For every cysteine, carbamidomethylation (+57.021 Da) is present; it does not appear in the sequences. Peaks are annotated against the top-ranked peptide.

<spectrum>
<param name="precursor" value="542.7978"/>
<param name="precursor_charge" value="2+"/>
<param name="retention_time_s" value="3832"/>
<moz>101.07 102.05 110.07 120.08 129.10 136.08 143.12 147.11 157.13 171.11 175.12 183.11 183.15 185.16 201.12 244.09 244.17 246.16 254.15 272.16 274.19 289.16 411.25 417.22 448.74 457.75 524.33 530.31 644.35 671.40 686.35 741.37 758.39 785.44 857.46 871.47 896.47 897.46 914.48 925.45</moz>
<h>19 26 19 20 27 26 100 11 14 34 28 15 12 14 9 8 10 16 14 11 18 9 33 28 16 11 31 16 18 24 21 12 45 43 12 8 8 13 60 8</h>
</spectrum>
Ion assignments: 102.05 is Imm-E; 110.07 is Imm-H; 120.08 is Imm-F; 143.12 is a2+; 171.11 is b2+; 175.12 is y1+; 244.09 is internal-EN; 272.16 is a3+; 274.19 is y2+; 411.25 is y3+; 448.74 is y7-H2O++; 457.75 is y7++; 524.33 is y4+; 671.40 is y5+; 785.44 is y6+; 896.47 is y7-H2O+; 897.46 is y7-NH3+; 914.48 is y7+
Leading candidate: GIENFIHVR - 99%
PTMs: none; Theoretical neutral mass: 1083.5825 Da; Precursor mass error: -1.4 ppm; Explained intensity: 58%; Cleavages seen: 7 of 8; Observed mass: 1083.581 Da

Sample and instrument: The sample was digested using trypsin. Peptides were fragmented with HCD and the spectra were recorded on Orbitrap Exploris 480.